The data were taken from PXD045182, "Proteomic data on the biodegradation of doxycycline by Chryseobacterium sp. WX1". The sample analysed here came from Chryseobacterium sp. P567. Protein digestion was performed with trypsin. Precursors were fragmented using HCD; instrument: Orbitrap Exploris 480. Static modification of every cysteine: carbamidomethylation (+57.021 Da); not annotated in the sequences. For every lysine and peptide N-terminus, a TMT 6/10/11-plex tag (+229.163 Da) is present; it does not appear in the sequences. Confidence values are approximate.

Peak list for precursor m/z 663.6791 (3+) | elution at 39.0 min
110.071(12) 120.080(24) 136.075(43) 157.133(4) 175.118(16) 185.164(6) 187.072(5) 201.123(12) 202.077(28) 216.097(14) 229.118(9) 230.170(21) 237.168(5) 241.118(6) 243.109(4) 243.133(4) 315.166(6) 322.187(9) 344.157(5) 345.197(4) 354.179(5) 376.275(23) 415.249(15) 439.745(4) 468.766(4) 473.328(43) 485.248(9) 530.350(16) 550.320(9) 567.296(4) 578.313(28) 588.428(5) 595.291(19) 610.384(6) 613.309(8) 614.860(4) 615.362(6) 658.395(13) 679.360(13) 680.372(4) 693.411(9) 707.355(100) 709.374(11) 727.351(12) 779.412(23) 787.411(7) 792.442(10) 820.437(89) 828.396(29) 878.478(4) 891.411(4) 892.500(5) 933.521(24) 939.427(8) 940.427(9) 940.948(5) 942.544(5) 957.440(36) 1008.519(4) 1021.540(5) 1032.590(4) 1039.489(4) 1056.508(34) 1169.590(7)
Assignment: ANYELIVETNQYFR
Certainty: 99%
Modified residues: only the fixed ones
Monoisotopic mass: 1988.0206 Da
Mass error: -2.6 ppm
Cleavages seen: 12 of 13
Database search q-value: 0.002
Measured neutral mass: 1988.015 Da
Ion assignments: b4 707.355, b5 820.437, Imm-Y 136.075, y7 957.440, y8 1056.508, y6 828.396, b3 578.313, Imm-F 120.080, b6 933.521, cleaved tag 230.170, y1 175.118, b2 415.249, int TN 216.097, a4 679.360, y5 727.351, int VE-CO 201.123, a5 792.442, y3 485.248, int VE 229.118, y2 322.187, a3 550.320, y7-H2O M+1 940.427, y4 613.309, y7-H2O 939.427, y9 1169.590, int TNQ 344.157, b7 1032.590, int EL 243.133, y8-NH3 1039.489, int NQ 243.109